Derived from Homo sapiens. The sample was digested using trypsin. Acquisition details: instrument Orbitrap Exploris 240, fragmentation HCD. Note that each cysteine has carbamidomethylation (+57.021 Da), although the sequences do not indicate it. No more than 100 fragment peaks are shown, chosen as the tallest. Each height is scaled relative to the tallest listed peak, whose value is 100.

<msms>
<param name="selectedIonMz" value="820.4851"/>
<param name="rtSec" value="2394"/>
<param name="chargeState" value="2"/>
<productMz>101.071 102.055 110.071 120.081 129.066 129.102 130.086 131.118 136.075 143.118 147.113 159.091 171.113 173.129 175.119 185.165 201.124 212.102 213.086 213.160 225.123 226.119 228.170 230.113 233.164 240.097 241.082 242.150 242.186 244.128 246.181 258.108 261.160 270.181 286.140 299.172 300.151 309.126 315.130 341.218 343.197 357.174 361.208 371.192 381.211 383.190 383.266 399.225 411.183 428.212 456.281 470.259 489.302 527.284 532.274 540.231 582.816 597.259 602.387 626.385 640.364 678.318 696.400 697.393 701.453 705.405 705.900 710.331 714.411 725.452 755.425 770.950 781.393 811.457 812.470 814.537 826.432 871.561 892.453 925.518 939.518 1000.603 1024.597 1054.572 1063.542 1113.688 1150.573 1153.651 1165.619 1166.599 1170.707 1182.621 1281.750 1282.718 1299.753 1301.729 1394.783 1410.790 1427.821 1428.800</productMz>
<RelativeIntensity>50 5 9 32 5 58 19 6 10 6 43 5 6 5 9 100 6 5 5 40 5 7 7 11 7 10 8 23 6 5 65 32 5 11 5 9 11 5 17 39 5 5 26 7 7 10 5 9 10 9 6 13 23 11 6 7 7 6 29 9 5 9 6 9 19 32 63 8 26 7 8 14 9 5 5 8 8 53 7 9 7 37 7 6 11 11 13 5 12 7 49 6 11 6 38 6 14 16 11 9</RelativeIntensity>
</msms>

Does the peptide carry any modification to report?
The answer is no.

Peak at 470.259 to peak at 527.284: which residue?
With a residue mass of 57.021, glycine (G) matches the gap of 57.025.

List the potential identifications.
VIQEGLEGLVLKDVK (99%)

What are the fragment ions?
101.07 imm. Q, 102.06 imm. E, 129.10 y1-H2O, 130.09 y1-NH3, 143.12 internal GL-CO, 147.11 y1, 171.11 internal GL, 185.17 a2, 213.16 b2, 228.17 y2-H2O, 230.11 internal QE-CO, 240.10 internal QE-H2O, 242.15 internal IQ, 242.19 internal LK, 244.13 internal KD, 246.18 y2, 258.11 internal QE, 270.18 internal GLV, 315.13 internal QEG, 341.22 b3, 343.20 y3-H2O, 357.17 internal GLEG, 361.21 y3, 371.19 internal IQE, 383.27 internal GLVL, 399.23 internal EGLV, 428.21 internal IQEG, 456.28 internal VLKD, 470.26 b4, 489.30 y4, 527.28 b5, 602.39 y5, 640.36 b6, 701.45 y6, 705.41 y13-H2O 2+, 705.90 y13-NH3 2+, 714.41 y13 2+, 770.95 y14 2+, 814.54 y7, 826.43 b8, 871.56 y8, 939.52 b9, 1000.60 y9, 1113.69 y10, 1170.71 y11, 1281.75 y12-H2O, 1282.72 y12-NH3, 1299.75 y12, 1394.78 b13, 1410.79 y13-NH3, 1427.82 y13

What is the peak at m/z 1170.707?
It is y11 at m/z 1170.707: the last 11 residues (GLEGLVLKDVK), charge 1+.